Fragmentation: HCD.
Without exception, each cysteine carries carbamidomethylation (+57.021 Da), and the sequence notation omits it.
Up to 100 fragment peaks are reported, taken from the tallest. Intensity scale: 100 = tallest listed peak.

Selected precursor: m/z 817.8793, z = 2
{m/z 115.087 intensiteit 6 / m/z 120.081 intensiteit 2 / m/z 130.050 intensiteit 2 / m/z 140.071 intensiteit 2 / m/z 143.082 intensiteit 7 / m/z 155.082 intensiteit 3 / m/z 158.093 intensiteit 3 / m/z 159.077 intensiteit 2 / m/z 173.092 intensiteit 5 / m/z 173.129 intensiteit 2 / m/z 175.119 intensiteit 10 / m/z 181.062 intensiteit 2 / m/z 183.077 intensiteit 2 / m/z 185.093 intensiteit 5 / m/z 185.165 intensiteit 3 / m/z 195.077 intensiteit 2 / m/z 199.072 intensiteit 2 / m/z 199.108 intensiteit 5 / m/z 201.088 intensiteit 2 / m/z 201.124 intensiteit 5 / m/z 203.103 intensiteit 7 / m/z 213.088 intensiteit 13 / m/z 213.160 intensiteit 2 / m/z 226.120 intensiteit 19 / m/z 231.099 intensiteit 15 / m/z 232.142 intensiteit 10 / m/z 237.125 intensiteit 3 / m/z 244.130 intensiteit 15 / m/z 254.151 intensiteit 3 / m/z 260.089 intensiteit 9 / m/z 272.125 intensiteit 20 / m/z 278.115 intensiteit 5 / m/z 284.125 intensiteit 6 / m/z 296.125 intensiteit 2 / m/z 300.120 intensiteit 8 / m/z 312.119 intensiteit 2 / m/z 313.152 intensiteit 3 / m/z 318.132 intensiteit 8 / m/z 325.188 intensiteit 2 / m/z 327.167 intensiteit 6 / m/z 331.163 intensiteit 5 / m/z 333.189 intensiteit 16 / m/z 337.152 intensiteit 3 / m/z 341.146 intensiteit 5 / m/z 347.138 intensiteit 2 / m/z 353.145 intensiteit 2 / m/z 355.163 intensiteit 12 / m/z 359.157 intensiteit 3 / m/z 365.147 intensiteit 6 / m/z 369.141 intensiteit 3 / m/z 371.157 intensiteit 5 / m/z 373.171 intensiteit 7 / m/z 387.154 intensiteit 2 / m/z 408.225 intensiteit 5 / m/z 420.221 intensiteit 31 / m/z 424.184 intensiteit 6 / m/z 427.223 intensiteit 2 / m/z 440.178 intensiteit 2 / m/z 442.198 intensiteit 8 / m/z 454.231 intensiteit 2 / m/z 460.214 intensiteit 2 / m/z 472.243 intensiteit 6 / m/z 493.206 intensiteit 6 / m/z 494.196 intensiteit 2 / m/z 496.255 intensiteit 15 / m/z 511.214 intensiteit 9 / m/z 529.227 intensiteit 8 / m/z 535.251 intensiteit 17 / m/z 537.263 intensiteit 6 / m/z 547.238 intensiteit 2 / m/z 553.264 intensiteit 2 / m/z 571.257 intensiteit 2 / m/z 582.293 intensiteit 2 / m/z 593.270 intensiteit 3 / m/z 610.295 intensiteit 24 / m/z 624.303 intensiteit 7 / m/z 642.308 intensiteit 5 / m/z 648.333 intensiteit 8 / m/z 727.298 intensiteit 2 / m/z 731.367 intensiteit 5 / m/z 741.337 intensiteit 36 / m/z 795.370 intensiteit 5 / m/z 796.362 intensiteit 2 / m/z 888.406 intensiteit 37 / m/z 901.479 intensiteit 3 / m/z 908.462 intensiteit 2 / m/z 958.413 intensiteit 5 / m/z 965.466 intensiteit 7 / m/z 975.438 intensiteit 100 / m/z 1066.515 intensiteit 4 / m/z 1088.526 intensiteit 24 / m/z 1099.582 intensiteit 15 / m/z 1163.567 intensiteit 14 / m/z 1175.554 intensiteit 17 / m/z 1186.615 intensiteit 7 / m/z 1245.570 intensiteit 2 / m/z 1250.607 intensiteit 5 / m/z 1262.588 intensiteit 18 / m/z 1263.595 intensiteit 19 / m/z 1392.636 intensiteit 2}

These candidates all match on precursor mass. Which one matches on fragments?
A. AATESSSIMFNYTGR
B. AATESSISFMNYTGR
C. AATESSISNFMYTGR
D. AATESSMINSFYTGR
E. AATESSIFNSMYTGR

B: AATESSISFMNYTGR.

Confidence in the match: almost certain, 99%
Marked peaks: 115.09: a2, 120.08: immonium F, 143.08: b2, 155.08: AT-H2O internal, 158.09: y1-NH3, 159.08: TG internal, 173.09: AT internal, 173.13: SI-CO internal, 175.12: y1, 201.12: SI internal, 203.10: TE-CO internal, 213.09: TE-H2O internal, 226.12: b3-H2O, 231.10: TE internal, 232.14: y2, 244.13: b3, 278.12: NY internal, 300.12: TES-H2O internal, 318.13: TES internal, 333.19: y3, 355.16: b4-H2O, 373.17: b4, 442.20: b5-H2O, 496.26: y4, 529.23: b6-H2O, 547.24: b6, 593.27: y5-NH3, 610.30: y5, 642.31: b7-H2O, 741.34: y6, 888.41: y7, 958.41: y8-NH3, 975.44: y8, 1088.53: y9, 1175.55: y10, 1245.57: y11-NH3, 1262.59: y11, 1263.60: y11 isotope